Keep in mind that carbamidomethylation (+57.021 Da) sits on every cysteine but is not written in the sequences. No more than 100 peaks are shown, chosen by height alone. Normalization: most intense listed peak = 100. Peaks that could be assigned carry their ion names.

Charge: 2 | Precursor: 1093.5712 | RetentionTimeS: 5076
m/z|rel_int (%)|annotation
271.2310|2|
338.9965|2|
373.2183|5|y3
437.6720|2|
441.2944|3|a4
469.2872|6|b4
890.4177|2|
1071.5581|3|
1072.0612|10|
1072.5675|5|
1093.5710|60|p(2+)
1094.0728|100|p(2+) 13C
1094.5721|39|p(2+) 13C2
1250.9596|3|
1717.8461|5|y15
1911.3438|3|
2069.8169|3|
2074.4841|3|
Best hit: LAQRPTTTPAQYTPWTPTR (confidence 60%)
Observed mass: 2185.128 Da

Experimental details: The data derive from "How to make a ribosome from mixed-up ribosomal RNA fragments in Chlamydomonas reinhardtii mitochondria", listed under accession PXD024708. Species: Chlamydomonas reinhardtii. The proteins were cleaved with trypsin. MS/MS acquired on Q Exactive.